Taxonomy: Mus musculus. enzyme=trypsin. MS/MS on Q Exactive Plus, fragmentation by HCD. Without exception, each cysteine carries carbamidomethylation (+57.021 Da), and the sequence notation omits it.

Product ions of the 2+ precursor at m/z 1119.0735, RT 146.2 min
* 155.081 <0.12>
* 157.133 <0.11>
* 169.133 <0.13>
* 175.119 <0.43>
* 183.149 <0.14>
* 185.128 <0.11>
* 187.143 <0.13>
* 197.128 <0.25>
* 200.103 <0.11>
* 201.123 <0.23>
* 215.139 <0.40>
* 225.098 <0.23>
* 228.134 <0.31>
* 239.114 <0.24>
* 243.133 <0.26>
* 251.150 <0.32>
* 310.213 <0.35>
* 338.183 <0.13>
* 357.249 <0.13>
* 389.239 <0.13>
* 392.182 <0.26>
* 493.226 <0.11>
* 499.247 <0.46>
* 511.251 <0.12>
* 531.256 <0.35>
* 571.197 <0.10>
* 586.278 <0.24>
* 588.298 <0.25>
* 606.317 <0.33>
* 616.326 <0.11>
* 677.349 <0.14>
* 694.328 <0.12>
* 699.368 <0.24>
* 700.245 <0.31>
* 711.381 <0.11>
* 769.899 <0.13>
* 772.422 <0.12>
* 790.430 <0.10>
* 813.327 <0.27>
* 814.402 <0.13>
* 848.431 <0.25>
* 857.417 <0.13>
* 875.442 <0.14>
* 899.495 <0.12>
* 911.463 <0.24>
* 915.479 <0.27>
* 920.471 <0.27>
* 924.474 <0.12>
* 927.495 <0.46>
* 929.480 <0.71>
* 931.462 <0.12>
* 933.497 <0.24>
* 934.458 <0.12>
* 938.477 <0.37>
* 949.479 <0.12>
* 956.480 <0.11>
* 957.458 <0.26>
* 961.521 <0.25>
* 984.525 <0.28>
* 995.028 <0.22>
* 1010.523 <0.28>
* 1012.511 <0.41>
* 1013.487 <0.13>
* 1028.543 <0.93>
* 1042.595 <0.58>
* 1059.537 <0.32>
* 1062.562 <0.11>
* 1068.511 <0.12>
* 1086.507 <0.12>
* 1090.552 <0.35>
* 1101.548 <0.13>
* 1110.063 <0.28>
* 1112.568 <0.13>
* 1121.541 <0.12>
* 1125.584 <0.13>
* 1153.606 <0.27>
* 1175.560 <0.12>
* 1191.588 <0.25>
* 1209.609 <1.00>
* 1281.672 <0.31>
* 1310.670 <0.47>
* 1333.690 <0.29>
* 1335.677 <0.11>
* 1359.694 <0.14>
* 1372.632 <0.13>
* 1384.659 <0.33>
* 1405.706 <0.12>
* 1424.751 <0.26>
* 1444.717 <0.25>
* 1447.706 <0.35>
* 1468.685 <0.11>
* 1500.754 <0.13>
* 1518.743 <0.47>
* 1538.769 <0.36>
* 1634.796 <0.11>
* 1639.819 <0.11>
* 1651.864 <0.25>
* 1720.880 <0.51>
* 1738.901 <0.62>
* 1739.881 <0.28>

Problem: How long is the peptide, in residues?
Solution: Number of residues: 21.

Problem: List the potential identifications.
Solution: LTLYDIAHTPGVAADLSHIET
Confidence in the match: secure

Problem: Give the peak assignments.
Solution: 499.247 [y4]; 586.278 [y5]; 699.368 [y6]; 814.402 [y7]; 956.480 [y9]; 1112.568 [y11]; 1209.609 [y12]; 1310.670 [y13]; 1447.706 [y14]; 1518.743 [y15]; 215.139 [b2]; 606.317 [b5]; 790.430 [b7]; 927.495 [b8]; 1028.543 [b9]; 1125.584 [b10]; 1281.672 [b12]; 1538.769 [b15]; 769.899 [b15 2+]; 1651.864 [b16]; 1738.901 [b17]; 938.477 [b18 2+]; 995.028 [b19 2+]; 1059.537 [b20 2+]; 1191.588 [y12-H2O]; 1500.754 [y15-H2O]; 197.128 [b2-H2O]; 310.213 [b3-H2O]; 588.298 [b5-H2O]; 772.422 [b7-H2O]; 1010.523 [b9-H2O]; 1720.880 [b17-H2O]; 929.480 [b18-H2O 2+]; 187.143 [a2]; 899.495 [a8]; 1110.063 [prec-H2O 2+]; 155.081 [int PG]; 157.133 [int IA-CO]; 185.128 [int IA]; 201.123 [int LS]; 225.098 [int SH]; 228.134 [int GVA]; 239.114 [int HT]; 243.133 [int IE]; 251.150 [int HI]; 338.183 [int LSH]; 392.182 [int LYD]; 493.226 [int TLYD]; 511.251 [int PGVAAD]

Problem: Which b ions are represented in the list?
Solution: b2, b5, b7, b8, b9, b10, b12, b15, b16, b17, b18, b19 and b20.

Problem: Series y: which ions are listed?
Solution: y4, y5, y6, y7, y9, y11, y12, y13, y14 and y15.

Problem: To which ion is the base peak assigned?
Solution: You are looking at y12 at m/z 1209.609, which corresponds to the last 12 residues (PGVAADLSHIET), charge 1+.

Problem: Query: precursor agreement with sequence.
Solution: Calc. m/z 1119.0761, error -2.3 ppm.